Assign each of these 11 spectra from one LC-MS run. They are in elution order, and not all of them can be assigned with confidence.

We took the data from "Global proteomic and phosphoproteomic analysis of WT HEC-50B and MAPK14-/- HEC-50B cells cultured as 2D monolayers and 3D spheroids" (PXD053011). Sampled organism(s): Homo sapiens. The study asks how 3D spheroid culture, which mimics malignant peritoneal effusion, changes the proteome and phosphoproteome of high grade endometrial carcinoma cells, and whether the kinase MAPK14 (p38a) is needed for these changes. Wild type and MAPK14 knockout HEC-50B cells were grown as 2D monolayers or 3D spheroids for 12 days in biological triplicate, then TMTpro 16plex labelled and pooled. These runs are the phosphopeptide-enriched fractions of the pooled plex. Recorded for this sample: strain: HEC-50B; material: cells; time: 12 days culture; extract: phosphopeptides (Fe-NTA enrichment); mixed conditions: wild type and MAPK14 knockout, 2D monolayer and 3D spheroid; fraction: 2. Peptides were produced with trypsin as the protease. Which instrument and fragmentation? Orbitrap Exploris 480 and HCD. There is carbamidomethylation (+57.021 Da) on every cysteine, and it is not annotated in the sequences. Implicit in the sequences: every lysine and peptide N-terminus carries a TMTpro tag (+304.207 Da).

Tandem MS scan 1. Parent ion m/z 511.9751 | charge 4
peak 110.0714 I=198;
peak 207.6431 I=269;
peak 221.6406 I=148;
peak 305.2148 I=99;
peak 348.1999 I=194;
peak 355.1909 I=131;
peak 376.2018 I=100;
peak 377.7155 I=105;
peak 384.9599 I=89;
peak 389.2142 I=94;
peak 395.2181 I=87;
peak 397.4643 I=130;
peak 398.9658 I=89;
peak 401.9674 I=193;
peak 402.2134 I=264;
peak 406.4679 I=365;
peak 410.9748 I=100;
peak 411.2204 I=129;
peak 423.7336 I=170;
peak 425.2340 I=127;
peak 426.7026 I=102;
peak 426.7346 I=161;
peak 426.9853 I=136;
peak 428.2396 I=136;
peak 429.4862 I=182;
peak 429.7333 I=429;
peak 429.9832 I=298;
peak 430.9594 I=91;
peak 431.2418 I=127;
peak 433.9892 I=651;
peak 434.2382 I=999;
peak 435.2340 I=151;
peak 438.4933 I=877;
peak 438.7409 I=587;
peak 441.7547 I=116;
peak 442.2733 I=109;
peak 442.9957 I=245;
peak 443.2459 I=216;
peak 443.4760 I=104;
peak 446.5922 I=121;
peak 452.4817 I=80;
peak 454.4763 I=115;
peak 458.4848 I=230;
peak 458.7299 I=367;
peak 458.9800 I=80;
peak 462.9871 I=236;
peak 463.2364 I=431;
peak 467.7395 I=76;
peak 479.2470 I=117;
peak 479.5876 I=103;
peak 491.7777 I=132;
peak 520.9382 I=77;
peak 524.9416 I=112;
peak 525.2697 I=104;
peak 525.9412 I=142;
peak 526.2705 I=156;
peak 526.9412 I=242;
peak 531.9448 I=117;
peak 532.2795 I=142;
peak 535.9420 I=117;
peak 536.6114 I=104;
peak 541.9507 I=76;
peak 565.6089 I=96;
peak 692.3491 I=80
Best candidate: no peptide assigned

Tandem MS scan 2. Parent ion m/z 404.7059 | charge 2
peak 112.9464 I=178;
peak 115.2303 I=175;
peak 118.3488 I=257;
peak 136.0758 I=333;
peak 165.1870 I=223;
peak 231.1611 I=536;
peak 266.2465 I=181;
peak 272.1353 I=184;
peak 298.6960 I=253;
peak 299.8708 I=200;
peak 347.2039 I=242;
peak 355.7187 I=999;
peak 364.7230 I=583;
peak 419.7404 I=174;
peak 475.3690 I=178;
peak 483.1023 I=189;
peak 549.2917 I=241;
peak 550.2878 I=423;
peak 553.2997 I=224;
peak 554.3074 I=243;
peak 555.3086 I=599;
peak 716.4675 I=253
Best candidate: unassigned

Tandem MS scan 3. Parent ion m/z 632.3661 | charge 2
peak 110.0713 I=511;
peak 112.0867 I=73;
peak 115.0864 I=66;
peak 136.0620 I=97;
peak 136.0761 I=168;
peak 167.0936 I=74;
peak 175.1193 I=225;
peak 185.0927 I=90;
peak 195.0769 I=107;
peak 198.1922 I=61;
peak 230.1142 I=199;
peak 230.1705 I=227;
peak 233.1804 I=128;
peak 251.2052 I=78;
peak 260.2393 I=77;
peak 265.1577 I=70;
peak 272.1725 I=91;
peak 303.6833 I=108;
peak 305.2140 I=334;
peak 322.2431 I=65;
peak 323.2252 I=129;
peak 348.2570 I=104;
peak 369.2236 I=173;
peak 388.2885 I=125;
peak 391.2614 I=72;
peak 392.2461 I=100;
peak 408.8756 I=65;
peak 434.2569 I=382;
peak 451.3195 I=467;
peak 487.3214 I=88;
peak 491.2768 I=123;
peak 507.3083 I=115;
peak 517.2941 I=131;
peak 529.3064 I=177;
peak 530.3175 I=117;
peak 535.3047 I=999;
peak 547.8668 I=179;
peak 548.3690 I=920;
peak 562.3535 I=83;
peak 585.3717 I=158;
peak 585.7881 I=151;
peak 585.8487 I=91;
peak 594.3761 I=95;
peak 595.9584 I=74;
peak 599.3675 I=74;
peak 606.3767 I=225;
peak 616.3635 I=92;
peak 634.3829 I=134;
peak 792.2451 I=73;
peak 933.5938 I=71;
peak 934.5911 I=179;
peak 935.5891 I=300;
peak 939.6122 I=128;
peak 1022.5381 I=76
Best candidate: not identified

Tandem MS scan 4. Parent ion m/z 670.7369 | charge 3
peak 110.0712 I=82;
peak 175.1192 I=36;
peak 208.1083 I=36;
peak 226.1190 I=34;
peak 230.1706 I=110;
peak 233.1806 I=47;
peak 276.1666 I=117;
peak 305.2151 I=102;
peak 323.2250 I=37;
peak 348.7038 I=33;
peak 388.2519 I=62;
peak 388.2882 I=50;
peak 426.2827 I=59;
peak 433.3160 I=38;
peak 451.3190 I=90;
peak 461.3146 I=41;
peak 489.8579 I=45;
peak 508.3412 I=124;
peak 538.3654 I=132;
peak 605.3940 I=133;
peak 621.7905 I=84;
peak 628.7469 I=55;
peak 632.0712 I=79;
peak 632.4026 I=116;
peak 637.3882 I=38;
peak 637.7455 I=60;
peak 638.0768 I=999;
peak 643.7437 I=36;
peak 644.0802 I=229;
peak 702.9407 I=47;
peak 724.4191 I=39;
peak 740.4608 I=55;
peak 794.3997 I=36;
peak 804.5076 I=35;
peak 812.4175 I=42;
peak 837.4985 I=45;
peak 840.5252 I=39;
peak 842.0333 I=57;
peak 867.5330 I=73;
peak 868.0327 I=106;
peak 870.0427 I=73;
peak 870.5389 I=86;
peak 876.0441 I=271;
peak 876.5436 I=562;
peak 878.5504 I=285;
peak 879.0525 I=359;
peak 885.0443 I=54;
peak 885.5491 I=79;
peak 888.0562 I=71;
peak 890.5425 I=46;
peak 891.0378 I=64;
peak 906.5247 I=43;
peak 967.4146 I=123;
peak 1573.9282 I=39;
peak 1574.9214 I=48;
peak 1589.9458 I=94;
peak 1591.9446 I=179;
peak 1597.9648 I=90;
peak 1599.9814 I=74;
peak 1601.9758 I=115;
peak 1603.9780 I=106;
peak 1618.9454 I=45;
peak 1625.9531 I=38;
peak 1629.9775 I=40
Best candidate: RKLS(ph)LSEGK
Confidence: 98%
Modifications: phosphorylation on S4
Precursor error: +1.6 ppm
Annotated peaks: [(451.3190, "y1"), (508.3412, "y2"), (637.3882, "y3"), (724.4191, "y4"), (837.4985, "y5"), (461.3146, "b1"), (906.5247, "y6-H3PO4"), (538.3654, "b4-H3PO4^2"), (702.9407, "b7-H3PO4^2"), (433.3160, "a1"), (638.0768, "precursor-H3PO4^3"), (305.2151, "cleaved tag")]

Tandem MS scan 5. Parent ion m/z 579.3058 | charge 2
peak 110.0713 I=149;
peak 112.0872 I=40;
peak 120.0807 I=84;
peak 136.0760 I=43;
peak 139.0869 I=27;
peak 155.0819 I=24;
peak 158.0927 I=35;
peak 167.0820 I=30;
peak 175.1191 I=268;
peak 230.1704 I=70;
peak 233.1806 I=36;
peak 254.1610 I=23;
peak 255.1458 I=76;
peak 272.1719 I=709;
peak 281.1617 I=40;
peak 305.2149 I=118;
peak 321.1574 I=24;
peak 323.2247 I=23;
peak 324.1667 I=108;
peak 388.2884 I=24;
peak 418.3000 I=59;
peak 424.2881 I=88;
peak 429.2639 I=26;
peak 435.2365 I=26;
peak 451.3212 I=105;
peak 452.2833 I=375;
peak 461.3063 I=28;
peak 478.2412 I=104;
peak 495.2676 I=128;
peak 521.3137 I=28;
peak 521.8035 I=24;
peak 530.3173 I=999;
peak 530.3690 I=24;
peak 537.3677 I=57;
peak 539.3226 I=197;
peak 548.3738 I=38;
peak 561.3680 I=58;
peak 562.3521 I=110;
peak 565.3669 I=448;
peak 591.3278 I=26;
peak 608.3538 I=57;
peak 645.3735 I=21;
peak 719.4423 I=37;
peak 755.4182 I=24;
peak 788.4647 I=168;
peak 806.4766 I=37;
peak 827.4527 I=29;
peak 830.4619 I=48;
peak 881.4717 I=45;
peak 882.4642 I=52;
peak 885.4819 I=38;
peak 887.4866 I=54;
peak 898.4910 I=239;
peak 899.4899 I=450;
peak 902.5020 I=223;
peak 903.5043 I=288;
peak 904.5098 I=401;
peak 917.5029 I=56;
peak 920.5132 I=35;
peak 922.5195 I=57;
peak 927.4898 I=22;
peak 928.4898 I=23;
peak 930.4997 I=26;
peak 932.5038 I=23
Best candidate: FLPGS(ph)PR
Confidence: 75%
Annotated peaks: [(175.1191, "y1"), (272.1719, "y2"), (452.2833, "b1"), (565.3669, "b2"), (719.4423, "b4"), (158.0927, "y1-NH3"), (254.1610, "y2-H2O"), (255.1458, "y2-NH3"), (495.2676, "y5-H3PO4"), (608.3538, "y6-H3PO4"), (788.4647, "b5-H3PO4"), (424.2881, "a1"), (537.3677, "a2"), (530.3173, "precursor-H3PO4^2"), (155.0819, "int PG"), (112.0872, "imm(R-NH3)"), (120.0807, "imm(F)"), (305.2149, "cleaved tag")]

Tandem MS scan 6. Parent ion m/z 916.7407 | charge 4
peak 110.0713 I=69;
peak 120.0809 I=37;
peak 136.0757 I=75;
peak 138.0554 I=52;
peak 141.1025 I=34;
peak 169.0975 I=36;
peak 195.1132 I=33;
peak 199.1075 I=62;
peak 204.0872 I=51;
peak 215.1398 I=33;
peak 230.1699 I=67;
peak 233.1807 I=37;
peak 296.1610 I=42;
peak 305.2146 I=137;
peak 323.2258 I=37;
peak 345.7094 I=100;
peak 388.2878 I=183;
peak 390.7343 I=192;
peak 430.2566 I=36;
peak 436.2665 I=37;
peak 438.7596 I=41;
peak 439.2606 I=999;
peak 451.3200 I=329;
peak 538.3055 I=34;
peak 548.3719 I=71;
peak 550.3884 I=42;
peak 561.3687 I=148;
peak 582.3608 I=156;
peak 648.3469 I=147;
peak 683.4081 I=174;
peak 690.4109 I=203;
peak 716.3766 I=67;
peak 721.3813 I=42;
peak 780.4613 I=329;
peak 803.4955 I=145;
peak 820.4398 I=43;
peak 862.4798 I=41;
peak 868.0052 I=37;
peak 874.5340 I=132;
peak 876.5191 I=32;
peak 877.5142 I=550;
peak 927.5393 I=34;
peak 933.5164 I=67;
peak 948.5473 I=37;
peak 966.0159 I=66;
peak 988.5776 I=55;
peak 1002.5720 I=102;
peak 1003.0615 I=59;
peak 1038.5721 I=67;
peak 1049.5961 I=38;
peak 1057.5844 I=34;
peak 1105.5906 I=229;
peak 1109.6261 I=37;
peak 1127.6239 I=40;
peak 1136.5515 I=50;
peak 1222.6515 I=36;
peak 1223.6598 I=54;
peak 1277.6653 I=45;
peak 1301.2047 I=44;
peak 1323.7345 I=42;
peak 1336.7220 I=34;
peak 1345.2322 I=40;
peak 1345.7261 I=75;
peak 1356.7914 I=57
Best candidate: not identified

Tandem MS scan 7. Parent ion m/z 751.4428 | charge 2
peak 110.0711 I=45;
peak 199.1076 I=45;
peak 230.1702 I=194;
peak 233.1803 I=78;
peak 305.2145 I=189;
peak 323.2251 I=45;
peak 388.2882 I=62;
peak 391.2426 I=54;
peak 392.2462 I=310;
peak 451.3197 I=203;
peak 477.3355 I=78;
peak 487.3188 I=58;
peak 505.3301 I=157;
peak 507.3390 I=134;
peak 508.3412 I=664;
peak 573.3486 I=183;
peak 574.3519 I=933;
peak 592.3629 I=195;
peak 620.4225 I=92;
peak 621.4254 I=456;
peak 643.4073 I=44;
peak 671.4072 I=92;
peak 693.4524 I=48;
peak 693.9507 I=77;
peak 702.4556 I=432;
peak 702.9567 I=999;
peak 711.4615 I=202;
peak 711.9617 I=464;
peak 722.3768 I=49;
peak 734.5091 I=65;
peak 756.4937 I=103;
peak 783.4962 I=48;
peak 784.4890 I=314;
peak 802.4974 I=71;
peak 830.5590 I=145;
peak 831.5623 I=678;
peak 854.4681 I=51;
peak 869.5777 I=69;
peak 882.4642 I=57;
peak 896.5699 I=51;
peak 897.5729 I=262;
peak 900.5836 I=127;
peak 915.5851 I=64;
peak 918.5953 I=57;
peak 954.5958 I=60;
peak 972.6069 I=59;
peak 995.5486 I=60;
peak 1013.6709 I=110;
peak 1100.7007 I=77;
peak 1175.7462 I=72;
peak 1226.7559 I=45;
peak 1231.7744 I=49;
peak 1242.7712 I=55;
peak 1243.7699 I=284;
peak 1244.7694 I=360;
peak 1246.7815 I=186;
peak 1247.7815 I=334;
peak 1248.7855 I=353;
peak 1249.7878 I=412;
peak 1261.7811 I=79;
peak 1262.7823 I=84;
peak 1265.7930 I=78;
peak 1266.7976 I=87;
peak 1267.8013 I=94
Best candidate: not identified

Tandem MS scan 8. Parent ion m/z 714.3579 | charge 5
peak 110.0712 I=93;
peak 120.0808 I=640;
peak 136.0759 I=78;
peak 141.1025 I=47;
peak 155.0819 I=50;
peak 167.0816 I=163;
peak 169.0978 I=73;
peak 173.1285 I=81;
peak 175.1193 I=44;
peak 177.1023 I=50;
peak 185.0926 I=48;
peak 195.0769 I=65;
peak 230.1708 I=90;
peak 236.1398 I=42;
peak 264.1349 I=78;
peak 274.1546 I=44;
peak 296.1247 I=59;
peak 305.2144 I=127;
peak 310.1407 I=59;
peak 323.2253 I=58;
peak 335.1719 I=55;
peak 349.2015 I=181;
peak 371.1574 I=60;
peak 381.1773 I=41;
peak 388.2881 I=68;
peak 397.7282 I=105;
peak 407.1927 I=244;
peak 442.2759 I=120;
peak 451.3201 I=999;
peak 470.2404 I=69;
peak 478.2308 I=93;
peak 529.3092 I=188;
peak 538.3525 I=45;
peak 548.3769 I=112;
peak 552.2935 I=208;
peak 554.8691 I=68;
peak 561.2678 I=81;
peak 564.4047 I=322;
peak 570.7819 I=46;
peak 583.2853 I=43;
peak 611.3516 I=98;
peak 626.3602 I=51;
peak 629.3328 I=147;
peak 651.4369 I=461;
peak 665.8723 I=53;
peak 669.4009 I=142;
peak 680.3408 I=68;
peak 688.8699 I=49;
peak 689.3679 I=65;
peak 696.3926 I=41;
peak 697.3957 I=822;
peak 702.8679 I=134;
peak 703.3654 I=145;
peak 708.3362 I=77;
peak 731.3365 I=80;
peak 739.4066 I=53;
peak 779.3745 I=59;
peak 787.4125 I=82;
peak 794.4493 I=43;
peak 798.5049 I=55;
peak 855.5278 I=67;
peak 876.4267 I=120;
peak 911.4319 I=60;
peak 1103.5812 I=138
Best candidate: none found

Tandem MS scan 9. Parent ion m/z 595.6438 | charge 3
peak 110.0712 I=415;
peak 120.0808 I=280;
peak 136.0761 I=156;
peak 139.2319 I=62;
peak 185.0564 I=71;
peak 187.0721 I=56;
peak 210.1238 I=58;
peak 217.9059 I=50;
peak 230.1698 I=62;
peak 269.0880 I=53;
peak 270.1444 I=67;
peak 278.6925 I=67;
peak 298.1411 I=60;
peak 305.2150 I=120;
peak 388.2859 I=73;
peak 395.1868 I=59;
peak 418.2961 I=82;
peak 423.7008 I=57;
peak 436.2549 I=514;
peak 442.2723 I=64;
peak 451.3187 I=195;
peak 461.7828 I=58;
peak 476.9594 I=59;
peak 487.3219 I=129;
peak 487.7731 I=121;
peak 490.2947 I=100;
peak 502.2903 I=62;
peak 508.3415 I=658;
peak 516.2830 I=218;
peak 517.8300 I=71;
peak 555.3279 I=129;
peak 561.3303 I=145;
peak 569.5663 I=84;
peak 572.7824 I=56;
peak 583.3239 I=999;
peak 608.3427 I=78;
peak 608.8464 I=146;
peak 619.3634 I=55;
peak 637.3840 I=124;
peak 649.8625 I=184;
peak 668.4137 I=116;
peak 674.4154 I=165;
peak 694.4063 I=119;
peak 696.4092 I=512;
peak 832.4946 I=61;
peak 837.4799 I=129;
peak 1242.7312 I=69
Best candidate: MFILS(ph)DGEGK
Confidence: 95%
Modifications: phosphorylation on S5
Precursor error: +1.1 ppm
Annotated peaks: [(451.3187, "y1"), (508.3415, "y2"), (637.3840, "y3"), (694.4063, "y4"), (436.2549, "b1"), (583.3239, "b2"), (696.4092, "b3"), (555.3279, "a2"), (668.4137, "a3"), (187.0721, "int GE"), (120.0808, "imm(F)"), (305.2150, "cleaved tag")]

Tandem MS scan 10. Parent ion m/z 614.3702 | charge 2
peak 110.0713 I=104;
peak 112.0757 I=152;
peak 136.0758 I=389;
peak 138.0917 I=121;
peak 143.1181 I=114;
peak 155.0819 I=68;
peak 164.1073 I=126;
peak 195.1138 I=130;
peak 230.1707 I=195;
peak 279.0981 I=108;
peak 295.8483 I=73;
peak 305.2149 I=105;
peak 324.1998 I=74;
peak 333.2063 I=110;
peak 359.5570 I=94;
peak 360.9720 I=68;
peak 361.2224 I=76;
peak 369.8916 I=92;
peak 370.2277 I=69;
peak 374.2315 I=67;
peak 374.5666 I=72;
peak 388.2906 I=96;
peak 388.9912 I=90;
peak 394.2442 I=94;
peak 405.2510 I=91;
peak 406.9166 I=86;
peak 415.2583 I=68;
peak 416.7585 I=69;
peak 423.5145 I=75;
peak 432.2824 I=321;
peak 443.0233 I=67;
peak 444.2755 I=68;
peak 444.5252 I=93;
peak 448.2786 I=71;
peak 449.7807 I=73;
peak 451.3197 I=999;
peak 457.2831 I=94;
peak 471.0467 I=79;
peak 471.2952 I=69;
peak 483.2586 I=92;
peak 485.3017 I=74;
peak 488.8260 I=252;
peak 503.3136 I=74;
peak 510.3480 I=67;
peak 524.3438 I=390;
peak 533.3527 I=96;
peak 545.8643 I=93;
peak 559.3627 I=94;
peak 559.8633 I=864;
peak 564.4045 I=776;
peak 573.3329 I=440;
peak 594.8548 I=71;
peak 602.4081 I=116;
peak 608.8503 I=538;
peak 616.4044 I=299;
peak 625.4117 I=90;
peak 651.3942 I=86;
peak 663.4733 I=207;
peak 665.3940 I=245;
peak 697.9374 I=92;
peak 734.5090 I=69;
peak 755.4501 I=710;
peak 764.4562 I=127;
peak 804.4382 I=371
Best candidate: no confident match

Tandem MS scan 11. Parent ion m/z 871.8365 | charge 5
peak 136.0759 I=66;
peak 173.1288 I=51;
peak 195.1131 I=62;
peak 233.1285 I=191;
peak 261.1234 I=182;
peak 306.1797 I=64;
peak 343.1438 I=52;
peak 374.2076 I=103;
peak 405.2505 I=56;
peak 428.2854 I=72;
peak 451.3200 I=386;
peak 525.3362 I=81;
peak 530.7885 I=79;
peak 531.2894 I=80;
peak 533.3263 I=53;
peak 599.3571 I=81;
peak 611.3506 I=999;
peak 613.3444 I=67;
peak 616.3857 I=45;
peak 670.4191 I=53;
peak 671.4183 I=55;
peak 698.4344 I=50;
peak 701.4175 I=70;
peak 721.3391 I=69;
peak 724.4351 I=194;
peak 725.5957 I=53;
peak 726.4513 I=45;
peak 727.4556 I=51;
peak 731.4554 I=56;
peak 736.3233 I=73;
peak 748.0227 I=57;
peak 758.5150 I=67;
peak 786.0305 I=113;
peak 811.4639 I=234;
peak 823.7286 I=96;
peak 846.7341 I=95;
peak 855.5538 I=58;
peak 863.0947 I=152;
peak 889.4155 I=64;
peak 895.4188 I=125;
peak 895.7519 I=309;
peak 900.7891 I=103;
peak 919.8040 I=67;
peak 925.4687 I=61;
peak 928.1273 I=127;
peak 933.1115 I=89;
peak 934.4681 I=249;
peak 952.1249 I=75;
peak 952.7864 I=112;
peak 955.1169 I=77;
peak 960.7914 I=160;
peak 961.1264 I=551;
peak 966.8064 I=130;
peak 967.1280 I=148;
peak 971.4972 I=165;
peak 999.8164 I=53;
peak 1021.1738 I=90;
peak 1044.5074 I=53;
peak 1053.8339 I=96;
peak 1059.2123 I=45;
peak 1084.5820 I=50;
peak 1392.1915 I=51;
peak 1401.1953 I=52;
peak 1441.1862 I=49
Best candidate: LEGGRQDS(ph)EDEEERLINLSELTPYILCSICK
Confidence: 60%
Competing matches: LEGGRQDSEDEEERLINLSELT(ph)PYILCSICK (confidence 20%); LEGGRQDSEDEEERLINLS(ph)ELTPYILCSICK (confidence 10%)
Localization is not certain.
Annotated peaks (best match): [(451.3200, "y1"), (611.3506, "y2"), (306.1797, "y2^2"), (724.4351, "y3"), (811.4639, "y4"), (971.4972, "y5"), (1084.5820, "y6"), (530.7885, "b7^2"), (736.3233, "b10^2"), (895.4188, "b20^3"), (933.1115, "b21^3"), (1441.1862, "b22-NH3^2"), (374.2076, "int PYI"), (136.0759, "imm(Y)"), (531.2894, "b7^2 iso1"), (895.7519, "b20^3 iso1")]